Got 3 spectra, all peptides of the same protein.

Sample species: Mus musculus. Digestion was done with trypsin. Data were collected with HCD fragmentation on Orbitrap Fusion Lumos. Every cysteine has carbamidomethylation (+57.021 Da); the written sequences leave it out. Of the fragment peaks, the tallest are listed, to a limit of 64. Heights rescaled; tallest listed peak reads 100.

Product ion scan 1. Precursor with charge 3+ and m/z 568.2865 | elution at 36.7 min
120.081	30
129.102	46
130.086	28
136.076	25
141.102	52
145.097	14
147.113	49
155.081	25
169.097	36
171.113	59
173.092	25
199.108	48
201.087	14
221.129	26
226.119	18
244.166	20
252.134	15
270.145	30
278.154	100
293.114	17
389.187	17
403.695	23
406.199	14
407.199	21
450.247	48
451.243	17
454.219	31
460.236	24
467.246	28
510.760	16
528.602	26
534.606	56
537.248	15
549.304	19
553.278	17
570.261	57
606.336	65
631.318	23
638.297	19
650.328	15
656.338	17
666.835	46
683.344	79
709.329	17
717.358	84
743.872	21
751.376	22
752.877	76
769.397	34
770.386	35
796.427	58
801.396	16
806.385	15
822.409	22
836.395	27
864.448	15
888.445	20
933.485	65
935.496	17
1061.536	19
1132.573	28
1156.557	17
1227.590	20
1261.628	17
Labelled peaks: 278.154 = y2, 717.358 = y12²⁺, 683.344 = y5, 752.877 = y13²⁺, 933.485 = y7, 171.113 = a2, 796.427 = y6, 570.261 = y4, 534.606 = y14³⁺, 141.102 = int(PA-CO), 147.113 = y1, 199.108 = b2, 450.247 = int(AQHI), 129.102 = y1-H2O, 666.835 = y11²⁺, 169.097 = int(PA), 454.219 = b9²⁺, 270.145 = b3, 467.246 = y7²⁺, 1132.573 = y9, 130.086 = y1-NH3, 136.076 = immonium Y, 173.092 = int(AT), 155.081 = int(AT-H2O), 631.318 = y10²⁺, 743.872 = y13-H2O²⁺, 407.199 = y3, 1061.536 = y8, 389.187 = y3-H2O, 1261.628 = y10, 293.114 = int(YE), 801.396 = y14²⁺, 510.760 = b10²⁺, 252.134 = b3-H2O, 406.199 = int(IYE), 201.087 = int(AE), 145.097 = int(AT-CO)
Best hit: TPATAEAQHIIYEMK, probability 0.99

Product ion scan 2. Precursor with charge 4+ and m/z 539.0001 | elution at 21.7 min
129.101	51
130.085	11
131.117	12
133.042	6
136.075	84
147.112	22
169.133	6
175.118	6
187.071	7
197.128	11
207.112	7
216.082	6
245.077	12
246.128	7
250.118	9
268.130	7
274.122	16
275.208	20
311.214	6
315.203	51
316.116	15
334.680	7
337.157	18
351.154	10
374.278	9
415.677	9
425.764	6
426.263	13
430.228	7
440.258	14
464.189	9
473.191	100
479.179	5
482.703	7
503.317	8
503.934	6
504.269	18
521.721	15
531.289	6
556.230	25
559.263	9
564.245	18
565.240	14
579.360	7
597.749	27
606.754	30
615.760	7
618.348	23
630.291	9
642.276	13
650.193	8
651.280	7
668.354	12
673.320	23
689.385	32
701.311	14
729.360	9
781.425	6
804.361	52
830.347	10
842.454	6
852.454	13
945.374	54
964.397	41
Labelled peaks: 473.191 = b7²⁺, 136.075 = immonium Y, 945.374 = b7, 129.101 = y1-H2O, 689.385 = y6, 606.754 = b10-H2O²⁺, 556.230 = b9-H2O²⁺, 618.348 = y5, 147.112 = y1, 275.208 = y2, 564.245 = b4, 521.721 = b8²⁺, 316.116 = int(ADE), 565.240 = b9²⁺, 701.311 = b5, 852.454 = y7, 642.276 = b11-H2O²⁺, 245.077 = int(ED), 130.085 = y1-NH3, 830.347 = b6, 351.154 = b5²⁺, 415.677 = b6²⁺, 464.189 = b7-H2O²⁺, 374.278 = y3, 503.317 = y4, 651.280 = b11²⁺, 615.760 = b10²⁺, 187.071 = int(AD), 479.179 = int(YADE)
Best hit: YREDHEDPSTAYADEVKK, probability 0.99
Probably mixed in: ICMNEDPAK (2+), giving 274.122 = b2, 315.203 = y3, 673.320 = y6, 804.361 = y7, 964.397 = y8

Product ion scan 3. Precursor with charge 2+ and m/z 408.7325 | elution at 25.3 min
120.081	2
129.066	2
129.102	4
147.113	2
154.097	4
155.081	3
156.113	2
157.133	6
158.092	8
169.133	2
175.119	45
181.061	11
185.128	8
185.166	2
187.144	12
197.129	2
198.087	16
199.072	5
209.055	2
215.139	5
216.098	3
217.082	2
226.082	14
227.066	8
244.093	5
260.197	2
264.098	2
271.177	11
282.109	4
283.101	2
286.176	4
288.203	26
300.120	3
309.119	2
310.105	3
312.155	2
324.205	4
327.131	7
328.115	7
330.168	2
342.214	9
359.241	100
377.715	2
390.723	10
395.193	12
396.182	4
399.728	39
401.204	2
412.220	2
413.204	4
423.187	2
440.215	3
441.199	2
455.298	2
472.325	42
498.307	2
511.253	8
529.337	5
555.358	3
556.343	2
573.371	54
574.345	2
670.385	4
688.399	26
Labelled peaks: 359.241 = y3, 573.371 = y5, 175.119 = y1, 472.325 = y4, 399.728 = precursor-H2O²⁺, 688.399 = y6, 288.203 = y2, 226.082 = b2-H2O, 187.144 = int(TL-CO), 271.177 = y2-NH3, 342.214 = y3-NH3, 511.253 = b5-H2O, 227.066 = b2-NH3, 158.092 = y1-NH3, 185.128 = int(LA), 327.131 = b3-H2O, 328.115 = b3-NH3, 157.133 = int(LA-CO), 199.072 = int(DT-H2O), 215.139 = int(TL), 244.093 = b2, 286.176 = int(TLA), 670.385 = y6-H2O, 440.215 = b4-H2O, 216.098 = a2, 555.358 = y5-H2O, 197.129 = int(TL-H2O), 217.082 = int(DT), 312.155 = int(DTL-H2O), 441.199 = b4-NH3, 455.298 = y4-NH3, 556.343 = y5-NH3, 401.204 = int(DTLA), 330.168 = int(DTL)
Best hit: QDTLALR, probability 0.99

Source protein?
Ethanolamine-phosphate phospho-lyase (Etnppl, Q8BWU8).

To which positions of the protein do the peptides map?
QDTLALR (8-14), YREDHEDPSTAYADEVKK (178-195), TPATAEAQHIIYEMK (379-393).

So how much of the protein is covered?
8% of the protein: 40 of 499 residues.